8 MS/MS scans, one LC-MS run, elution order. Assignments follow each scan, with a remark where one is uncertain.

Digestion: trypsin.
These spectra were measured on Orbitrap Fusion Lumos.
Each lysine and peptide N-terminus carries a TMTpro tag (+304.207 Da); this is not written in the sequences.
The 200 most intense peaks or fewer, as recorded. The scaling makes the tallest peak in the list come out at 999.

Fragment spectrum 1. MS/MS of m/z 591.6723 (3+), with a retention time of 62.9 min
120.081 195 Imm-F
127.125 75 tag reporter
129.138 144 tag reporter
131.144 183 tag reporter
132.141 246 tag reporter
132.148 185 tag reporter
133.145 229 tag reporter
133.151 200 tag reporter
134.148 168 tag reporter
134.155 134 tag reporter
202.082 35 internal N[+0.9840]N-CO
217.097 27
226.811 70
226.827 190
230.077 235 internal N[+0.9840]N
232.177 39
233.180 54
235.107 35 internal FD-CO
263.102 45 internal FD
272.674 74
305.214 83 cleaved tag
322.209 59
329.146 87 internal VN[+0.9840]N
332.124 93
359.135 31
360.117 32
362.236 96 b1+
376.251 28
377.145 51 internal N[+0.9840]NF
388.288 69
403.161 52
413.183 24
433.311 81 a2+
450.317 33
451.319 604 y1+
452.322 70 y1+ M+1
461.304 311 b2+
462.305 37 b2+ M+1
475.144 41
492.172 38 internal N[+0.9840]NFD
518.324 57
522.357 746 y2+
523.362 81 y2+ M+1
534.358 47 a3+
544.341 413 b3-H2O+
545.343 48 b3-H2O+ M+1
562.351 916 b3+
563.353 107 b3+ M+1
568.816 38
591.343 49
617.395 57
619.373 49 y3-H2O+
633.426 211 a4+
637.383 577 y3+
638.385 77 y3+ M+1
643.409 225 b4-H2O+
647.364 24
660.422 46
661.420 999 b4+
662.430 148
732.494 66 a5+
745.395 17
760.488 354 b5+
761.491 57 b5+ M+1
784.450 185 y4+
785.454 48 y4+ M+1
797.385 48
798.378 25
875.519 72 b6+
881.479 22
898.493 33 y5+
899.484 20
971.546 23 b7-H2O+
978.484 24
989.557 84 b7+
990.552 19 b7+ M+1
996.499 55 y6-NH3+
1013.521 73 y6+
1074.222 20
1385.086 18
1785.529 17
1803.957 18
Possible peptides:
  GVTVVN[+0.9840]NFDAK 95%
Molecular formula: C67[13C]14H131N15[15N]4O24
Stretches of unproven order: none

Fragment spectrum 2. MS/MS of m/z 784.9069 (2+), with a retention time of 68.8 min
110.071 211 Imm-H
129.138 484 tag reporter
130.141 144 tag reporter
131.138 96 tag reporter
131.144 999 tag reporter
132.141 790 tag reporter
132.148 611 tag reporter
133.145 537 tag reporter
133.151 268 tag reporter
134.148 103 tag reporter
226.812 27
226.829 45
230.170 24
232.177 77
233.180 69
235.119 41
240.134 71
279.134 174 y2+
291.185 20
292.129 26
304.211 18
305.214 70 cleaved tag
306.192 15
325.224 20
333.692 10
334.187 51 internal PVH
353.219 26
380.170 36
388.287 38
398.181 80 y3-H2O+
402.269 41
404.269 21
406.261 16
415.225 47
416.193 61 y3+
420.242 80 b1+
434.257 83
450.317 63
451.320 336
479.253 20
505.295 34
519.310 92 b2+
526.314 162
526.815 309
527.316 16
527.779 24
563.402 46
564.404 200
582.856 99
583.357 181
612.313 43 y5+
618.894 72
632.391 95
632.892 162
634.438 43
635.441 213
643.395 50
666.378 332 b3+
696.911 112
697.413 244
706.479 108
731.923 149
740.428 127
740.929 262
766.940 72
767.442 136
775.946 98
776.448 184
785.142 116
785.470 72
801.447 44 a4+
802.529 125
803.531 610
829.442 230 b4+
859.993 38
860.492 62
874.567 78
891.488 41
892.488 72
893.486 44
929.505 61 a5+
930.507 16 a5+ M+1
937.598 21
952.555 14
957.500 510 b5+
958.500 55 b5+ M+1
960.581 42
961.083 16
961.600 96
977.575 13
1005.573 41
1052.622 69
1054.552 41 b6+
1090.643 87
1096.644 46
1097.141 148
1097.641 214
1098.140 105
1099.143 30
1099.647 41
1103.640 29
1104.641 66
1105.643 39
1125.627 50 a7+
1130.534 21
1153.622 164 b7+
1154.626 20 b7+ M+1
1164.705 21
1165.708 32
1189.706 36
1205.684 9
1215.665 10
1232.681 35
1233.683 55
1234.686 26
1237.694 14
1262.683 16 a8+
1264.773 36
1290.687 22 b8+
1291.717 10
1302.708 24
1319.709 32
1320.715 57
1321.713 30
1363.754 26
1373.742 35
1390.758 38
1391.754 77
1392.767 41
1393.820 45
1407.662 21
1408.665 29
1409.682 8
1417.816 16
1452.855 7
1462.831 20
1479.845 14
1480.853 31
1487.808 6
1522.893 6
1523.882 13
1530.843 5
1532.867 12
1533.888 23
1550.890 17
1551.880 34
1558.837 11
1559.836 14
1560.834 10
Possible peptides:
  DVFYQPVHPY 99%
Molecular formula: C70[13C]7H106N14[15N]2O19
Stretches of unproven order: P9-Y10

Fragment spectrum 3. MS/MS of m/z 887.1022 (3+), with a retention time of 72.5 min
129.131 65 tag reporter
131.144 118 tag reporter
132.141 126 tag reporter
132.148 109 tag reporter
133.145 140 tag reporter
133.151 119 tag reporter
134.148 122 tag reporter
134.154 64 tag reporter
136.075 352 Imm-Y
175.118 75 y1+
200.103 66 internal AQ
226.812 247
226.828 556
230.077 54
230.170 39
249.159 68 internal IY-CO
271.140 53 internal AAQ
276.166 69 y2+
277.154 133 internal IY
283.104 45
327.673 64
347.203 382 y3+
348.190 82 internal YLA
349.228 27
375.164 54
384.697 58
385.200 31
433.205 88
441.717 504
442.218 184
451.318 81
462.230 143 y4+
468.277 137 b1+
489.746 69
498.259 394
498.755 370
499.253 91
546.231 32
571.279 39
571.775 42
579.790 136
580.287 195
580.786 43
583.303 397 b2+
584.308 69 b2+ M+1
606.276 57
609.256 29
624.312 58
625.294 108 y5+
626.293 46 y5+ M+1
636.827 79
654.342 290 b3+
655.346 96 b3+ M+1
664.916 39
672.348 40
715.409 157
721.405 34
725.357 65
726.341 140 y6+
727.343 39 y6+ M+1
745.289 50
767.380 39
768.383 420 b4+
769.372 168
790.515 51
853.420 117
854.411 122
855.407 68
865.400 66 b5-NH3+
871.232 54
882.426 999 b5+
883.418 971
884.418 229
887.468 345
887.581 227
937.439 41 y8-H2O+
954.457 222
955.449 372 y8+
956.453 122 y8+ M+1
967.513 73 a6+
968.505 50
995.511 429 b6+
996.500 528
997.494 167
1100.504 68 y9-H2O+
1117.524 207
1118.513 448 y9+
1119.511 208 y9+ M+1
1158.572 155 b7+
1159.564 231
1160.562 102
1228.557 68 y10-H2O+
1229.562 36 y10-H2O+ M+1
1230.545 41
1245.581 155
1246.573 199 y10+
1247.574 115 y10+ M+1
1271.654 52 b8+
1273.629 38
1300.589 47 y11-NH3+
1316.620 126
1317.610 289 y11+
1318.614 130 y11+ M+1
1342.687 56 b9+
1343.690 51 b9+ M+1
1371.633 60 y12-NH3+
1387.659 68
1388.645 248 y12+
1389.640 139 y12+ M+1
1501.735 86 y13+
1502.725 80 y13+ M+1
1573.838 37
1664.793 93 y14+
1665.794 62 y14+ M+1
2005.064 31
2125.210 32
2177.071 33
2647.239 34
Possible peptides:
  YDANNIYLAAQYTQTYN[+0.9840]ATR 98%
Molecular formula: C112[13C]7H176N28[15N]2O39
Stretches of unproven order: T13-Q14

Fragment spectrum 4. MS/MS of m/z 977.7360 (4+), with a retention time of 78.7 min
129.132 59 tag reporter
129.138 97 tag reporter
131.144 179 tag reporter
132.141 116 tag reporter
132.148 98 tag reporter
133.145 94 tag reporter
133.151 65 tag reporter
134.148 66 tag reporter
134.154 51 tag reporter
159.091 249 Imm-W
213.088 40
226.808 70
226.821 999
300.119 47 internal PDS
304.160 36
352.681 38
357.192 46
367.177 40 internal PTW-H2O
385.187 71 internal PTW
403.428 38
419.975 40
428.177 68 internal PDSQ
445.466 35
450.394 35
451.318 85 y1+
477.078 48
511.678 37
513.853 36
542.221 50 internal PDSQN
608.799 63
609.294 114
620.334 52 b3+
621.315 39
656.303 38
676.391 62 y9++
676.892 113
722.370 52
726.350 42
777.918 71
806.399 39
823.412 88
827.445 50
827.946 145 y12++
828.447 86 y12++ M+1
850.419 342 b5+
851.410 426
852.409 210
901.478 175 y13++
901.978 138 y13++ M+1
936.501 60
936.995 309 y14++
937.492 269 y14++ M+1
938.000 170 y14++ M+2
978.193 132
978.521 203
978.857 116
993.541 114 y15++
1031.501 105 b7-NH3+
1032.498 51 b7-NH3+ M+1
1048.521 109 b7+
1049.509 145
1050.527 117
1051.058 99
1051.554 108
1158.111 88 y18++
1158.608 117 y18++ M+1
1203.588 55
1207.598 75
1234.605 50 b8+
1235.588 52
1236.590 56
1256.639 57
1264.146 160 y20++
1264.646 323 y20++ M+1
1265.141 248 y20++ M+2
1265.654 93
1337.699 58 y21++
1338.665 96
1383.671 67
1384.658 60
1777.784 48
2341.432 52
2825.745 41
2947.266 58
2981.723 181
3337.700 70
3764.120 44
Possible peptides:
  SNNTEPTWFPDSQNLAFTSDQAGRPQ[+0.9840]VYK 45%
  SNNTEPTWFPDSQNLAFTSDQ[+0.9840]AGRPQVYK 40%

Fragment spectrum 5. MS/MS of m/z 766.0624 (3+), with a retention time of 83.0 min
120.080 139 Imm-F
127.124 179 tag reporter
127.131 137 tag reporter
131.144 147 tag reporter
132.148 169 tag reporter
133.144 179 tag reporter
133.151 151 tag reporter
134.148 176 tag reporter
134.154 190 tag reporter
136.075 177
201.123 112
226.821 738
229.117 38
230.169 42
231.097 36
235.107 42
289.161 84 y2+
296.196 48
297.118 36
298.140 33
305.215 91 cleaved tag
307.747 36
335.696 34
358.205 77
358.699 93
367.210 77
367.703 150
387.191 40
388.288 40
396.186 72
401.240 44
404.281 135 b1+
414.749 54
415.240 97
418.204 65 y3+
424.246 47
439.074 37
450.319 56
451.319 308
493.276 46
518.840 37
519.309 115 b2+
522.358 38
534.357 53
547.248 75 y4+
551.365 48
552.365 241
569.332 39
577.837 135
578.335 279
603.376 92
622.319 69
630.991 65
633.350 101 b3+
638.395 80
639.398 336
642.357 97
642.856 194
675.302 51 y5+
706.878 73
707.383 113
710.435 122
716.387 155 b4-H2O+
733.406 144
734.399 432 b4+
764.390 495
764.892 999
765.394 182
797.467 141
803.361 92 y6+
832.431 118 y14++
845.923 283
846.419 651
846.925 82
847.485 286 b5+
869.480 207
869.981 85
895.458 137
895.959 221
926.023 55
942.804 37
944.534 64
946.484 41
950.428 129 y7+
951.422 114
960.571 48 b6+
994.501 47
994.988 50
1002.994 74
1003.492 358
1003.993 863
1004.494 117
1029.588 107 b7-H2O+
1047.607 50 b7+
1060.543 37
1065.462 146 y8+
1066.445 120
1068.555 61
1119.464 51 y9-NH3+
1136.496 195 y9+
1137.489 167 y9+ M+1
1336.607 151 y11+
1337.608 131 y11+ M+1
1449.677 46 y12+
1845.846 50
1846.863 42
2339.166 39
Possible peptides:
  VN[+0.9840]NTLISLADFQQEENR 98%
Molecular formula: C92[13C]7H159N25[15N]2O35
Stretches of unproven order: N16-R17

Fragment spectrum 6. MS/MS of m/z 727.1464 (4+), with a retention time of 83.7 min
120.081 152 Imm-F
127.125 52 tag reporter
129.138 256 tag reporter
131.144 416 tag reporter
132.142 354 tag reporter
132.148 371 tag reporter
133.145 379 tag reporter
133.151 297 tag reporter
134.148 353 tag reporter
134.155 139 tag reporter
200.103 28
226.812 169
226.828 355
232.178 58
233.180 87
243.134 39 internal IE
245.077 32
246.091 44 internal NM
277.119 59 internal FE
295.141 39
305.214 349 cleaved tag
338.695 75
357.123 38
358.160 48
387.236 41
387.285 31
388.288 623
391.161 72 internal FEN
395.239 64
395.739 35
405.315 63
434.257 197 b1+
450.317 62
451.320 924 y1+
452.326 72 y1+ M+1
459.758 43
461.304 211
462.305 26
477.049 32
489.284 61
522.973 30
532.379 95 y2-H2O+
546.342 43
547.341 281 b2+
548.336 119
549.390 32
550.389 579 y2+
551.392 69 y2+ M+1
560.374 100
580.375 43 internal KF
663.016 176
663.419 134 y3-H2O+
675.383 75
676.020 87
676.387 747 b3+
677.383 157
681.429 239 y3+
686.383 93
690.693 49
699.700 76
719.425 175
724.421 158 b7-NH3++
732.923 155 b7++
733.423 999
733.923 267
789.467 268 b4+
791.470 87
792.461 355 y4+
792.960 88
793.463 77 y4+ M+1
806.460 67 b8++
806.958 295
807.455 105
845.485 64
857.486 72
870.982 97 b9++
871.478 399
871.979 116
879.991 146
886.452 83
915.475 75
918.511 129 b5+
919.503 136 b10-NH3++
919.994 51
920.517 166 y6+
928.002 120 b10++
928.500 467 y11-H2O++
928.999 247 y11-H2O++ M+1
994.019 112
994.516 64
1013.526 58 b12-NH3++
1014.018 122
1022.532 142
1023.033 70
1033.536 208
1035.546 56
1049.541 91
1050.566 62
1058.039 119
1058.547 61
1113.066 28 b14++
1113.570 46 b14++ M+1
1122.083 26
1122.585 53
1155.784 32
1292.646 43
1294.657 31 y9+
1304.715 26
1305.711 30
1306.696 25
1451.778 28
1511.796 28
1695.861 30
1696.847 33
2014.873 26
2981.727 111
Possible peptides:
  EIELENKFENMGAQ[-17.0265]MVK 30%
  EIELENKFEN[-17.0265]MGAQMVK 30%

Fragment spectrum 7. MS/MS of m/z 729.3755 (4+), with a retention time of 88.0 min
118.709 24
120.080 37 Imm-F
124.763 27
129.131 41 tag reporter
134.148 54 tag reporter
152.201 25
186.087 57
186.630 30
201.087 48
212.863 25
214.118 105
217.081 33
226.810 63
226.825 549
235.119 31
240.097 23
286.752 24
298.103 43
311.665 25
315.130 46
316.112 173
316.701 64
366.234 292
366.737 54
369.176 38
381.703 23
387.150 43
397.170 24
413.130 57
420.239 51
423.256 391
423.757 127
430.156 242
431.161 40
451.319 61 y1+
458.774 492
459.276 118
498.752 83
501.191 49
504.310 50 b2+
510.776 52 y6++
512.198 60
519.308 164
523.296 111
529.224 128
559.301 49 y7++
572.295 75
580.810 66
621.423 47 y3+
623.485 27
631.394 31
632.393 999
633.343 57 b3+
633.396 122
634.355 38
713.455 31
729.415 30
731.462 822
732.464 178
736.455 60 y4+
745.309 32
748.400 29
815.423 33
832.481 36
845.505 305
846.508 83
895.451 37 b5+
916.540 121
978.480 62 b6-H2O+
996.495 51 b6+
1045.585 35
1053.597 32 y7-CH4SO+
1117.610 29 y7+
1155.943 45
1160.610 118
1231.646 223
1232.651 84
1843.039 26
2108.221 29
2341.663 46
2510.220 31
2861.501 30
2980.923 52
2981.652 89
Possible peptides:
  AQEFDTILSDIEMPHM[+15.9949]N[+0.9840]GLK 85%
Molecular formula: C115[13C]14H206N26[15N]4O41S2
Stretches of unproven order: A1-Q2, F4-D5, I7-M13, H15-M16, G18-L19

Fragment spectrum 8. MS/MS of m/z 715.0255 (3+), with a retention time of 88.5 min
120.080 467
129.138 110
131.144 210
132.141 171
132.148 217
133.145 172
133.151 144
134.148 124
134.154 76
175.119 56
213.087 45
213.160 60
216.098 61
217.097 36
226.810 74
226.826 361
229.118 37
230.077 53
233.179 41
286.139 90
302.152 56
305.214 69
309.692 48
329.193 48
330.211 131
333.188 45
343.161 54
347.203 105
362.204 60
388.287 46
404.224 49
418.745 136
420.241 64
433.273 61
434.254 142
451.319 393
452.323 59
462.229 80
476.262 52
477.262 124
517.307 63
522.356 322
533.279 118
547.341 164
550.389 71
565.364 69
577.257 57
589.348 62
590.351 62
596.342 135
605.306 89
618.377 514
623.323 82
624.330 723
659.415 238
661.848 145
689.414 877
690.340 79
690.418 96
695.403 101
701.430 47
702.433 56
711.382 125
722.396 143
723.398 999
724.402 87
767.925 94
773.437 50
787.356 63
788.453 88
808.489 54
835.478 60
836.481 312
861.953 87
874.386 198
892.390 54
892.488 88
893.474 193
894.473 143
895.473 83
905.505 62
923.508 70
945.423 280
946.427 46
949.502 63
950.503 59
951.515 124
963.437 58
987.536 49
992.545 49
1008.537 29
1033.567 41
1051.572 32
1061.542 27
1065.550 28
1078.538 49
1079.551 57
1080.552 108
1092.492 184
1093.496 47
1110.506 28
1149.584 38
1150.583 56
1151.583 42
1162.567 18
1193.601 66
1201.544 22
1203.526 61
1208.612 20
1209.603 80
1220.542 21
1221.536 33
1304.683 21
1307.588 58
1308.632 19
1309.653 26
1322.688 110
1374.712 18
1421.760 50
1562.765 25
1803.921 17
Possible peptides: unknown